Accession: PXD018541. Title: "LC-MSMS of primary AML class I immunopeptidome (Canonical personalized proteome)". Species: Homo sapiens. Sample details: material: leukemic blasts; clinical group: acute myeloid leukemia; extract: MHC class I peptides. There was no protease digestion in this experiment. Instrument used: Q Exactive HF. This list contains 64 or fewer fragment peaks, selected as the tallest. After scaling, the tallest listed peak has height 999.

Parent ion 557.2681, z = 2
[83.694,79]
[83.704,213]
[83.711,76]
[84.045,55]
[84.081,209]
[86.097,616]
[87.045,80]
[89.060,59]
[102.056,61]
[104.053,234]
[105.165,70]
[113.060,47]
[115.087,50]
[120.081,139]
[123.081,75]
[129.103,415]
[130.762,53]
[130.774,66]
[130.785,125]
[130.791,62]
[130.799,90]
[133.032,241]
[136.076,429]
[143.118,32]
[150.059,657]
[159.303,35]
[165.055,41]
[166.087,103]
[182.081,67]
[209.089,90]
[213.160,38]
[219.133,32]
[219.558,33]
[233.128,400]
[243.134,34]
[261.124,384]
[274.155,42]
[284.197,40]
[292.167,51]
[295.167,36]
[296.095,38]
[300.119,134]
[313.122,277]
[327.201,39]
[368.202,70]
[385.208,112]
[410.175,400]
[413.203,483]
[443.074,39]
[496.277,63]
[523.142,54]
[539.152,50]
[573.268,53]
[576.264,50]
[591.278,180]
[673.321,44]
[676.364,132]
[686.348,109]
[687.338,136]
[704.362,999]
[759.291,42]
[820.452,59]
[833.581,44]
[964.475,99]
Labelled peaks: {"150.059": "y1", "313.122": "y2", "410.175": "y3", "292.167": "b2", "591.278": "b5", "704.362": "b6", "964.475": "b8", "274.155": "b2-H2O", "573.268": "b5-H2O", "686.348": "b6-H2O", "687.338": "b6-NH3", "676.364": "a6", "233.128": "int. YP-CO", "261.124": "int. YP", "300.119": "int. PSD", "413.203": "int. PSDL", "673.321": "int. PSDLPY", "84.081": "Imm-K-NH3", "86.097": "Imm-L/I", "104.053": "Imm-M", "136.076": "Imm-Y"}
Top candidate: KYPSDLPYM [99%]
Elemental formula: C52H76N10O15S
Calculated monoisotopic mass: 1112.5212 Da
Intensity explained: 65%
Backbone bonds with an ion: 5 of 8
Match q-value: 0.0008
Species: Homo sapiens
Observed mass: 1112.522 Da
Residues the ladder does not order: K1-Y2, P3-D5